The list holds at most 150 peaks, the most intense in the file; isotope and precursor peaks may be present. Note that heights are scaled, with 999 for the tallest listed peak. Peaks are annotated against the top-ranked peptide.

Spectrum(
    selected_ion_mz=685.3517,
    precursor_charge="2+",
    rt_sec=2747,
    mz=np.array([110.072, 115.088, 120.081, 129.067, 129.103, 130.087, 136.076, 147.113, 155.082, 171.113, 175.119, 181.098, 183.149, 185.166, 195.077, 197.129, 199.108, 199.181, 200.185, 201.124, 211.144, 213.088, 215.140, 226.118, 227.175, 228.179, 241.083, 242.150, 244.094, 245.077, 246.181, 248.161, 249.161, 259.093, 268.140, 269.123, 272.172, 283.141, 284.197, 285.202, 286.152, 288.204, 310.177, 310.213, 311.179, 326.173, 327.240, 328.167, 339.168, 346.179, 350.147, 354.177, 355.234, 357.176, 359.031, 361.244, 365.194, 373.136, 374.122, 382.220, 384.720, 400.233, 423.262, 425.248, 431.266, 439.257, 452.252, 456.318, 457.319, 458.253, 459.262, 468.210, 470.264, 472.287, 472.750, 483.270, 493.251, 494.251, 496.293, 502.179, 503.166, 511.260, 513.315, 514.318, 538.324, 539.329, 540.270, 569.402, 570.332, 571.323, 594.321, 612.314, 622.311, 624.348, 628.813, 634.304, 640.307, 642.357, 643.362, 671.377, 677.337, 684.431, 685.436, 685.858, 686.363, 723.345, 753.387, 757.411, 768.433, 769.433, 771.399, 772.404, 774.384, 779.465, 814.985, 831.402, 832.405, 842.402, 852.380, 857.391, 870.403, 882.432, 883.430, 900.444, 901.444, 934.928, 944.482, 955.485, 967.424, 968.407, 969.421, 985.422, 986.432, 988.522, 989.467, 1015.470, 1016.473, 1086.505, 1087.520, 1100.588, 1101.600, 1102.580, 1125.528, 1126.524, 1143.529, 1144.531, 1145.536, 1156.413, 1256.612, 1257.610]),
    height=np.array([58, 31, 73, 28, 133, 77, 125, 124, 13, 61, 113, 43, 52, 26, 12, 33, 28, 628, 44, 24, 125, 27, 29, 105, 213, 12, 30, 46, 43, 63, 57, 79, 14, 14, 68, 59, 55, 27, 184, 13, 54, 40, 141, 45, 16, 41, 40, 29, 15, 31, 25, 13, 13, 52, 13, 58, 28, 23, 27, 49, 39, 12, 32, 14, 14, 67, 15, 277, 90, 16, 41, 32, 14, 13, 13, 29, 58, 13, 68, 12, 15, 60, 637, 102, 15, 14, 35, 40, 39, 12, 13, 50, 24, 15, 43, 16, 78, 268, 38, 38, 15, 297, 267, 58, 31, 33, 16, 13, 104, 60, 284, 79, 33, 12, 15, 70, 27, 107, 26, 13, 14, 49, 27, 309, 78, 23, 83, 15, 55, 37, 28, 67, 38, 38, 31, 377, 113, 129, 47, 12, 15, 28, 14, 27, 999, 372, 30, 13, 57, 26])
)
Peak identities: 175.119: y(1) | 288.204: y(2) | 513.315: y(4) | 642.357: y(5) | 771.399: y(6) | 900.444: y(7) | 1015.470: y(8) | 1086.505: y(9) | 1143.529: y(10) | 1256.612: y(11) | 628.813: y(11)^2+ | 227.175: b(2) | 284.197: b(3) | 355.234: b(4) | 470.264: b(5) | 857.391: b(8) | 496.293: y(4)-NH3 | 624.348: y(5)-H2O | 753.387: y(6)-H2O | 882.432: y(7)-H2O | 452.252: b(5)-H2O | 199.181: a(2) | 327.240: a(4) | 129.067: int. GA | 171.113: int. LG | 226.118: int. PQ | 241.083: int. EE-H2O | 242.150: int. QL | 244.094: int. GAD | 245.077: int. DE | 259.093: int. EE | 357.176: int. LGAD | 373.136: int. GADE | 374.122: int. DEE | 503.166: int. DEEE | 200.185: a(2) M+1 | 228.179: b(2) M+1 | 285.202: b(3) M+1 | 514.318: y(4) M+1 | 643.362: y(5) M+1 | 772.404: y(6) M+1 | 883.430: y(7)-H2O M+1 | 901.444: y(7) M+1 | 1016.473: y(8) M+1 | 1144.531: y(10) M+1 | 1145.536: y(10) M+2 | 1257.610: y(11) M+1
Interpretation: LLGADEEEPQLR
Confidence: 99%
Molecular formula: C58H96N16O22 | Calculated mass: 1368.6885 Da | Share of listed intensity explained: 55% | Backbone bonds with an ion: 10 of 11 | Protein's organism: Homo sapiens | Neutral mass: 1368.689 Da | Stretches of unproven order: P9-Q10

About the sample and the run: organism=Homo sapiens. The technique used to fragment the peptides was HCD.